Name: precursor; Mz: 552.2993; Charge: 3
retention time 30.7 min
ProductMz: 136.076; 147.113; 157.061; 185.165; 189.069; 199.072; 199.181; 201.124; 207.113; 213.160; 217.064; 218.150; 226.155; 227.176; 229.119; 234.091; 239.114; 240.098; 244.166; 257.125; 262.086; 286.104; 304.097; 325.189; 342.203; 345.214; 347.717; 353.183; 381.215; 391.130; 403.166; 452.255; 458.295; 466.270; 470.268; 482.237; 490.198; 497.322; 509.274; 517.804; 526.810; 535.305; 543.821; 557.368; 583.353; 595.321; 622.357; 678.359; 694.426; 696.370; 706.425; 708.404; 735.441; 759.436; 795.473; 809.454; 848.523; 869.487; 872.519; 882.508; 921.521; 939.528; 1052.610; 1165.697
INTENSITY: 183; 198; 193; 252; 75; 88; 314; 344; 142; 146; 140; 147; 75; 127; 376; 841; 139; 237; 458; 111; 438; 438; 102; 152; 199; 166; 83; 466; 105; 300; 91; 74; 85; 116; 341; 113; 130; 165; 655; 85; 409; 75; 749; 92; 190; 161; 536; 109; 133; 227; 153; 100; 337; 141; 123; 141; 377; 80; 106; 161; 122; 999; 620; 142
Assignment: SC[Propionamide]EVIIGSTHVLTPK - fair
Peak identities:
mz,ion
147.113,y1
185.165,VI-CO internal
199.181,II-CO internal
201.124,EV-CO internal
213.160,VI internal
226.155,y2-H2O
227.176,II internal
229.119,EV internal
234.091,a2
239.114,TH internal
244.166,y2
262.086,b2
304.097,C[Propionamide]E internal
342.203,EVI internal
345.214,y3
347.717,y6^2
391.130,b3
403.166,C[Propionamide]EV internal
458.295,y4
470.268,y9^2
490.198,b4
517.804,y10-H2O^2
526.810,y10^2
557.368,y5
583.353,y11^2
694.426,y6
795.473,y7
882.508,y8
921.521,y9-H2O
939.528,y9
1052.610,y10
1165.697,y11

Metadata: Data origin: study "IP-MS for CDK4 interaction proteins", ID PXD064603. The origin of the sample is Homo sapiens. Flag immunoprecipitation-mass spectrometry was used to find proteins that interact with CDK4, seeking deubiquitinases that control CDK4 stability. HEK-293T cells were transfected with Flag-tagged CDK4 or an empty Flag vector and the anti-Flag pull-downs were compared. The sample: strain: HEK-293T; material: cells; genotype: Flag empty vector; treatment: anti-Flag immunoprecipitation; time: 48 h after transfection; extract: Flag M2-agarose pull-down, SDS-PAGE. The proteins had been digested by trypsin. Fragment spectra were generated by HCD and measured on Orbitrap Fusion Lumos.